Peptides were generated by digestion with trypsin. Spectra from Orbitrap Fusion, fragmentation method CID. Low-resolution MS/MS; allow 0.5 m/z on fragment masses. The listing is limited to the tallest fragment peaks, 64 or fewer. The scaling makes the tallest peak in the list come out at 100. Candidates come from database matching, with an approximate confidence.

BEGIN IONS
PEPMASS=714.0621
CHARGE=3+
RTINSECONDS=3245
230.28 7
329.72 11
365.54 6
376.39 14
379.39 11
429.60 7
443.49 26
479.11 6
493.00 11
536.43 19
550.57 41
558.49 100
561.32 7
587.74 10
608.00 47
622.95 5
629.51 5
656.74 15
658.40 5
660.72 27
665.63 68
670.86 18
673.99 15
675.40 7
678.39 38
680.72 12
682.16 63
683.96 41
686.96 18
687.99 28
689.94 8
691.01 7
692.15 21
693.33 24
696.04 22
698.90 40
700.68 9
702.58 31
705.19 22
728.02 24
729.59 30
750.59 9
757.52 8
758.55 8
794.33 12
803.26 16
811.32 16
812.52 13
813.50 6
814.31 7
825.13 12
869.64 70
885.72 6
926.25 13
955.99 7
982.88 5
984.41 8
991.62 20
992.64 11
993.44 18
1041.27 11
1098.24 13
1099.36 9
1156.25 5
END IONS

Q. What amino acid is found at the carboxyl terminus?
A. K, that is, lysine.

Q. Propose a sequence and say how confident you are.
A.
1) (+229.16)-K(+229.16)AVQVDDDQFC(+57.02)K(+229.16) (99%)

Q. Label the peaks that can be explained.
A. b2 2+ = 329.72 | y1 = 376.39 | b3 2+ = 379.39 | b4 2+ = 443.49 | b5 2+ = 493.00 | y2 = 536.43 | b6 2+ = 550.57 | b7 2+ = 608.00 | b2 = 658.40 | b8 2+ = 665.63 | y9 2+ = 692.15 | b9 2+ or a3 = 729.59 | b3 = 757.52 | b10 2+ = 803.26 | y4 = 811.32 | b4 = 885.72 | y5 = 926.25

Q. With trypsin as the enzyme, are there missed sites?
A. Cleavage was missed after K1, for a total of 1.

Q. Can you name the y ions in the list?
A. y1, y2, y4, y5 and y9.

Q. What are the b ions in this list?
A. b2, b3, b4, b5, b6, b7, b8 and b10.